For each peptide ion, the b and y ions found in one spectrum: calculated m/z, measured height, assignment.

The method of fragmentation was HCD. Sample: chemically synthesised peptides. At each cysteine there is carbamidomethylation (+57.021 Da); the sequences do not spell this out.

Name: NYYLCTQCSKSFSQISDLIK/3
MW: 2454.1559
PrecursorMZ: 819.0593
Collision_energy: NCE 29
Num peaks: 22
147.113 316 y1
260.197 175 y2
278.114 954 b2
373.281 197 y3
441.177 998 b3
488.308 88 y4
554.261 96 b4
575.340 372 y5
633.359 85 y11(2+)
688.424 209 y6
714.292 78 b5
756.890 124 y13(2+)
816.483 95 y7
820.919 116 y14(2+)
871.443 484 y15(2+)
903.515 393 y8
951.458 830 y16(2+)
1008.000 928 y17(2+)
1089.532 999 y18(2+)
1137.615 301 y10
1265.710 116 y11
1512.773 130 y13

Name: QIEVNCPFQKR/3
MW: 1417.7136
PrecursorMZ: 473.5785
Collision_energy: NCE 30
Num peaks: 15
175.119 169 y1
242.150 47 b2
289.674 13 y4(2+)
303.214 79 y2
338.200 272 y5(2+)
418.216 225 y6(2+)
431.272 129 y3
475.237 315 y7(2+)
524.771 210 y8(2+)
578.341 144 y4
589.293 320 y9(2+)
645.835 37 y10(2+)
675.394 999 y5
835.424 123 y6
949.467 117 y7

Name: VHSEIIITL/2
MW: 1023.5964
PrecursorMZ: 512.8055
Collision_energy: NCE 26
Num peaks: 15
132.102 212 y1
233.150 968 y2
237.135 82 b2
283.650 2 b5(2+)
324.167 18 b3
340.192 42 b6(2+)
346.234 46 y3
396.734 56 b7(2+)
447.258 184 b8(2+)
453.209 65 b4
459.318 4 y4
566.293 364 b5
679.377 999 b6
792.461 585 b7
893.509 96 b8

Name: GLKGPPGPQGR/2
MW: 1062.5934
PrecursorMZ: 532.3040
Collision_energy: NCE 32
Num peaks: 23
171.113 39 b2
175.119 16 y1
232.140 23 y2
257.640 1 y5(2+)
299.208 35 b3
306.167 32 y6(2+)
354.693 312 y7(2+)
356.229 244 b4
360.199 4 y3
383.204 15 y8(2+)
447.251 601 y9(2+)
453.282 27 b5
457.252 30 y4
503.793 25 y10(2+)
514.273 62 y5
550.335 4 b6
607.356 6 b7
611.326 221 y6
708.379 497 y7
765.400 999 y8
832.468 8 b9
889.489 2 b10
893.495 54 y9

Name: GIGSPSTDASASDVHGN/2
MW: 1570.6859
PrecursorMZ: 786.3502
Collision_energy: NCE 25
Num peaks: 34
133.061 1 y1
171.113 58 b2
190.082 3 y2
228.134 35 b3
315.166 151 b4
327.141 47 y3
412.219 12 b5
426.210 49 y4
499.251 14 b6
541.237 21 y5
600.299 11 b7
628.269 49 y6
629.271 631 y13(2+)
672.787 81 y14(2+)
691.813 40 b15(2+)
699.306 45 y7
701.297 91 y15(2+)
715.326 16 b8
720.323 17 b16(2+)
757.840 9 y16(2+)
786.338 999 y8
786.363 999 b9
857.375 55 y9
873.395 10 b10
944.432 9 b11
972.402 58 y10
1031.464 5 b12
1073.449 42 y11
1146.491 17 b13
1160.481 32 y12
1245.559 9 b14
1257.534 235 y13
1344.566 6 y14
1401.588 27 y15